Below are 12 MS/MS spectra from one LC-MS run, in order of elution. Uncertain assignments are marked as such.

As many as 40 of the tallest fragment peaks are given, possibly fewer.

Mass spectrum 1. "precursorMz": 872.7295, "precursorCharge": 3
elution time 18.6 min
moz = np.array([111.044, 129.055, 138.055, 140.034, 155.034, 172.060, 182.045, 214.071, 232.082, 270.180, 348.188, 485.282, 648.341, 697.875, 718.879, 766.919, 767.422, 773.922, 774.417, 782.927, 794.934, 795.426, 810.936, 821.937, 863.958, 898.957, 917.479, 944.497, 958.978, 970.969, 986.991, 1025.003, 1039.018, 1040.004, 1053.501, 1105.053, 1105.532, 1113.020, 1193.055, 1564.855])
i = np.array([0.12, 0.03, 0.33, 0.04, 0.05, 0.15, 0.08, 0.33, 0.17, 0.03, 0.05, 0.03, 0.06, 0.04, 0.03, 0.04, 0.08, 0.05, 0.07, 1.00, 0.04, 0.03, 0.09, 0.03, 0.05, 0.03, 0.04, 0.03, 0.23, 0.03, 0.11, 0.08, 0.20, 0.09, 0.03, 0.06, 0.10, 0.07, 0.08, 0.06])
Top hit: no reliable match
Precursor neutral mass: 2615.167 Da

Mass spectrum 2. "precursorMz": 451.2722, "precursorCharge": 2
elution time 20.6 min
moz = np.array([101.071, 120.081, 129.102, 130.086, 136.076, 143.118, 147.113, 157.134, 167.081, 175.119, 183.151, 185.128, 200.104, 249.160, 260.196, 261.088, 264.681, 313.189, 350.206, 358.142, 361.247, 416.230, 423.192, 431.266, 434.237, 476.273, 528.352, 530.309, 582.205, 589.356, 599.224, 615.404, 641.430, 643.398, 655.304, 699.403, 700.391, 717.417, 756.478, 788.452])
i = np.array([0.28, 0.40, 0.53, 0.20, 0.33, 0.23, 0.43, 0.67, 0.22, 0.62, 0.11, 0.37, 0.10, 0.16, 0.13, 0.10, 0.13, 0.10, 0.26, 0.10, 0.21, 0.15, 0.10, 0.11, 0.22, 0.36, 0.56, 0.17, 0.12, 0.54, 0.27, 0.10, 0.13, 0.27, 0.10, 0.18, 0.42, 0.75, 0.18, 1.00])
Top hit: LAQIDTLK (prob. 0.99)
Precursor neutral mass: 900.530 Da; Residues whose order the peaks leave open: none
Peaks accounted for:
| m/z | ion |
|---|---|
| 101.071 | imm Q |
| 129.102 | y1-H2O |
| 130.086 | y1-NH3 |
| 147.113 | y1 |
| 157.134 | a2 |
| 185.128 | b2 |
| 200.104 | int(AQ) |
| 260.196 | y2 |
| 313.189 | b3 |
| 350.206 | y6-H2O++ |
| 361.247 | y3 |
| 476.273 | y4 |
| 589.356 | y5 |
| 699.403 | y6-H2O |
| 700.391 | y6-NH3 |
| 717.417 | y6 |
| 788.452 | y7 |

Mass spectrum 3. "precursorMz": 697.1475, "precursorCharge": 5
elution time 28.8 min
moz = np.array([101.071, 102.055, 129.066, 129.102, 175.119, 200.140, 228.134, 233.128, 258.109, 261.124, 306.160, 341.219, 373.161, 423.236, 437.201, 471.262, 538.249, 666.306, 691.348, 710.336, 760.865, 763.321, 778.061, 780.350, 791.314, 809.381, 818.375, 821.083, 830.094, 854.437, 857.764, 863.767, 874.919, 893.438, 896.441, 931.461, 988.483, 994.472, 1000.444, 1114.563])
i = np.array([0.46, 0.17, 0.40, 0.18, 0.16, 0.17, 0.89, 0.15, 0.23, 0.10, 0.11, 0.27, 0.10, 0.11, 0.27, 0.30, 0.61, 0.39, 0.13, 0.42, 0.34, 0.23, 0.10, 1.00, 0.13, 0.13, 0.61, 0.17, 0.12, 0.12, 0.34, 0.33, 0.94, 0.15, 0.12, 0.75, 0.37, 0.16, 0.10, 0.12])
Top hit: unknown
Precursor neutral mass: 3480.701 Da

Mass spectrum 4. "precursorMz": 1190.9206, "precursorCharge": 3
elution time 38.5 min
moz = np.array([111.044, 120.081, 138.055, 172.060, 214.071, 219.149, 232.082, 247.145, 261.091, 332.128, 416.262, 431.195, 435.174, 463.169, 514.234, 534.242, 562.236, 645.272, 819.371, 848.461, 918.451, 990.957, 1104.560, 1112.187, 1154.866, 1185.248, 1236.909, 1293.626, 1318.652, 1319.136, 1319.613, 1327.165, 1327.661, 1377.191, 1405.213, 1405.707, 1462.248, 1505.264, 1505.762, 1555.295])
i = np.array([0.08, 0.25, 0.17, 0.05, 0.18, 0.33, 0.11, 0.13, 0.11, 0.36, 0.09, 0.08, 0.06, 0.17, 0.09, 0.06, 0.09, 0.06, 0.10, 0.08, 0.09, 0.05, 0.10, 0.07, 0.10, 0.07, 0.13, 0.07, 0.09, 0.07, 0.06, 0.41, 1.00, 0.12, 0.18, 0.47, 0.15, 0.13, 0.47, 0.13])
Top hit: unidentified
Precursor neutral mass: 3569.740 Da

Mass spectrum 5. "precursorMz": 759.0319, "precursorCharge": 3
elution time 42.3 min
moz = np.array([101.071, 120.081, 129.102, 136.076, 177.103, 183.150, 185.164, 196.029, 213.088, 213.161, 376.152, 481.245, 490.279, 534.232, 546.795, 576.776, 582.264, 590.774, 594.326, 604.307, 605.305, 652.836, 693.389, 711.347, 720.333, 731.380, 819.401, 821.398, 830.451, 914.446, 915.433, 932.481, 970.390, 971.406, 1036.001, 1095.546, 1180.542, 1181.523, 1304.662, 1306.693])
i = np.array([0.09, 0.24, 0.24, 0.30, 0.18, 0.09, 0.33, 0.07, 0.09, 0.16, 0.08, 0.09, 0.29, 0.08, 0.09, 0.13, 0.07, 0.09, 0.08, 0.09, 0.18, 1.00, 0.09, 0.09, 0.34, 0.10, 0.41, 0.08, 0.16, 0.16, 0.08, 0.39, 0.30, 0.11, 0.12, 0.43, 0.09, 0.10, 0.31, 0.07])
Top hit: unknown
Precursor neutral mass: 2274.074 Da

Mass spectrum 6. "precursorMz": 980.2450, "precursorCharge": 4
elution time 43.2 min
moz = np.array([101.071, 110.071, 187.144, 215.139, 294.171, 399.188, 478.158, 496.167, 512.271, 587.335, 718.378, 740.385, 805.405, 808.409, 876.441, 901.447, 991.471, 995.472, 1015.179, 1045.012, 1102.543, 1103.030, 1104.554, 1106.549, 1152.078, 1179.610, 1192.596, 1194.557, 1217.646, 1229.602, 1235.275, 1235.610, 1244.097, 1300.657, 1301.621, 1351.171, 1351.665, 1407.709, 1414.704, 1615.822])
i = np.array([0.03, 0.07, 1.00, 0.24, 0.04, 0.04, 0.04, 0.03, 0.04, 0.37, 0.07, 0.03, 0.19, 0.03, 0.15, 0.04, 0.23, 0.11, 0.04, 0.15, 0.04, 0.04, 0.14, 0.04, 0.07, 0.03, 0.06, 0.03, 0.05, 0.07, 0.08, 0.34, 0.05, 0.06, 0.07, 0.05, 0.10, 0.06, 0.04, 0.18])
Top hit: unidentified
Precursor neutral mass: 3916.951 Da

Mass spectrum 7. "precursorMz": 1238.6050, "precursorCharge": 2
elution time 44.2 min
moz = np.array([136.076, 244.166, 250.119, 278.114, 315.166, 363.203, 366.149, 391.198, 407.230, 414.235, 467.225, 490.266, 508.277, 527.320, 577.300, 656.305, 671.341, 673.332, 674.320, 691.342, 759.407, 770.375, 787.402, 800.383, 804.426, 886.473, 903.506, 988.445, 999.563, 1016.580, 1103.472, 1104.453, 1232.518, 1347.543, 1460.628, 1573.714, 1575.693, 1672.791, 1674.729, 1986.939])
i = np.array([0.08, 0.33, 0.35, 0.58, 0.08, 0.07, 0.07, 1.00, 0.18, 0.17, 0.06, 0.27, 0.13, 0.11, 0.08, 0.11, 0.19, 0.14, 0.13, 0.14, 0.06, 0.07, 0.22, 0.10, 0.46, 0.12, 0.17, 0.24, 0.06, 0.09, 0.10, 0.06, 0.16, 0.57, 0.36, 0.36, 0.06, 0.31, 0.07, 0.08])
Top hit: no peptide assigned
Precursor neutral mass: 2475.195 Da

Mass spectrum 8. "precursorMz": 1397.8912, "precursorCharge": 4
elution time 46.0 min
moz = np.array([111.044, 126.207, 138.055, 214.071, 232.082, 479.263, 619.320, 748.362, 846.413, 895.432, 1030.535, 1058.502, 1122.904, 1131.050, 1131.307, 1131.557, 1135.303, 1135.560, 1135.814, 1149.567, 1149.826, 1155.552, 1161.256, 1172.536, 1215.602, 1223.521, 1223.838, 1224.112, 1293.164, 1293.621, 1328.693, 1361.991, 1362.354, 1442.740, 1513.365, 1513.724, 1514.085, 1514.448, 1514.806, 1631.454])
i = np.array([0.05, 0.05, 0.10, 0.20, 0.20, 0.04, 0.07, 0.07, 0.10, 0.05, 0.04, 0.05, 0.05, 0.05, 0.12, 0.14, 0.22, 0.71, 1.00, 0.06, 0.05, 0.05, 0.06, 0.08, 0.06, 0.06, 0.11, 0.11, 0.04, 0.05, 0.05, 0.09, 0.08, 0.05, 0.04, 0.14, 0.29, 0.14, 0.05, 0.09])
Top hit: unassigned
Precursor neutral mass: 5587.536 Da

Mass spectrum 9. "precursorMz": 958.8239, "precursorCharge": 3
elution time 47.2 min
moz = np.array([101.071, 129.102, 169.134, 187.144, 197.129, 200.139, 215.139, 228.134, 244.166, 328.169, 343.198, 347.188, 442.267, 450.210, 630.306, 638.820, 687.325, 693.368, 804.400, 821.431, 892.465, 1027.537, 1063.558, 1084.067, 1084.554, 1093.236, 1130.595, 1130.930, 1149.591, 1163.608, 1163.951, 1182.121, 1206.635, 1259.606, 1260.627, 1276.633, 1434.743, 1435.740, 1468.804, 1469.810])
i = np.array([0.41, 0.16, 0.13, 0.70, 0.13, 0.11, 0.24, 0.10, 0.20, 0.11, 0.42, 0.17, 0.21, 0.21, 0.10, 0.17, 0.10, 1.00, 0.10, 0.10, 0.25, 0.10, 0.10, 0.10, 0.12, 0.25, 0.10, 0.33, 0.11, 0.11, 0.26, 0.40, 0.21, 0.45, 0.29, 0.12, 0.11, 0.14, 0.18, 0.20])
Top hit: not identified
Precursor neutral mass: 2873.450 Da
Several fragments fit a peptide of similar m/z: TLQVLAENLSDKGVPVMLMDLKGDLSGIAQPSAGHPK/4 at m/z 958.26, with b2 215.139, y2 244.166, b3 343.198, b4 442.267, y7 693.368, y8 821.431, y9 892.465, y15 1434.743, b14 1468.804

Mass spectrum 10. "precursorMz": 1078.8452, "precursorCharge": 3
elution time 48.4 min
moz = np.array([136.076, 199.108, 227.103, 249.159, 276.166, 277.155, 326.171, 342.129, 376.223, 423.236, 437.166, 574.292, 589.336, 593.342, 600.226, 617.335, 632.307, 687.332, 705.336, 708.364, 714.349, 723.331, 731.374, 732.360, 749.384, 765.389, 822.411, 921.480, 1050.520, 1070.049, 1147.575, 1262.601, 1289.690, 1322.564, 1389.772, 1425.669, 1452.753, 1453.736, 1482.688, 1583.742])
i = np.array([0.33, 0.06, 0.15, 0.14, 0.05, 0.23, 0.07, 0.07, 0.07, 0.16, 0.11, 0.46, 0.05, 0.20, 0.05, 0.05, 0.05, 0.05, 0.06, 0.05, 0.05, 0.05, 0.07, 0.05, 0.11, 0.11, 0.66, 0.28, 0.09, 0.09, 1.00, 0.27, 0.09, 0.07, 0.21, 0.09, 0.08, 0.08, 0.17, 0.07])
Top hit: no confident match
Precursor neutral mass: 3233.514 Da

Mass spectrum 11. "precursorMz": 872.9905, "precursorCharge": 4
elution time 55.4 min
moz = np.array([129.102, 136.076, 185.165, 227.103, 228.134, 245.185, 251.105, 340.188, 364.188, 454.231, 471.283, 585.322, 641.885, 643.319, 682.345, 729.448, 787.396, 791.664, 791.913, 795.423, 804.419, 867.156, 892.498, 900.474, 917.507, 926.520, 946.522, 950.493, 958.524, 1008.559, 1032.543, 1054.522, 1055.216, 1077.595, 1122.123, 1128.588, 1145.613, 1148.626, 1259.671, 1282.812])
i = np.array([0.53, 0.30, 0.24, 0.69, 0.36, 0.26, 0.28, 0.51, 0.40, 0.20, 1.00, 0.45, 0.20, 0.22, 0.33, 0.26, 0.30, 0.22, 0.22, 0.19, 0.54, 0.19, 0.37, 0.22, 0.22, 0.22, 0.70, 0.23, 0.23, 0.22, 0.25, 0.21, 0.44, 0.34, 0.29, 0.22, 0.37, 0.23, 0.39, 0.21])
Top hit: LNTIASQYRLDGIKDNIVLNVANAYLDVLAAK (prob. 0.60) / something else (prob. 0.40)
Precursor neutral mass: 3487.933 Da
Peaks accounted for:
| m/z | ion |
|---|---|
| 129.102 | y1-H2O |
| 136.076 | imm Y |
| 228.134 | b2 |
| 729.448 | y7 |
| 892.498 | y8 |
| 946.522 | y9-NH3 |
| 958.524 | b17++ |
| 1077.595 | y10 |
| 1148.626 | y11 |

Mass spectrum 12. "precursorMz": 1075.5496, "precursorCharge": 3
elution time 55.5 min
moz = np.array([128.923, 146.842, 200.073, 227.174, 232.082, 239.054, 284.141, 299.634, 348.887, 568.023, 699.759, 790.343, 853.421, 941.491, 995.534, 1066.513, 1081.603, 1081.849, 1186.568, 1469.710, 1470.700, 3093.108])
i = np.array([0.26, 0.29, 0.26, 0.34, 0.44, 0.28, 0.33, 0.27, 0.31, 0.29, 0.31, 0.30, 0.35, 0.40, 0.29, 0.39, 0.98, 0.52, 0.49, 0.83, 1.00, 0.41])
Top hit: IIAANIC[+71.0371]GNPLIYNTIPWFWSDQYNVK (prob. 0.60) / something else (prob. 0.40)
Precursor neutral mass: 3223.627 Da
Peaks accounted for:
| m/z | ion |
|---|---|
| 227.174 | b2 |
| 853.421 | y7 |
| 941.491 | b9 |
| 1186.568 | y9 |
| 1469.710 | y11 |

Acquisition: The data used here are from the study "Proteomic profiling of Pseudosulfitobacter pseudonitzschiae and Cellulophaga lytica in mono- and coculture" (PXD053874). Organisms in this study: Cellulophaga lytica and Pseudosulfitobacter pseudonitzschiae. Experimental condition: material: cells from agar colonies; medium: RMAR agar (1.2% agar). Cleavage enzyme: trypsin. How were the spectra acquired? On Orbitrap Exploris 480, using HCD.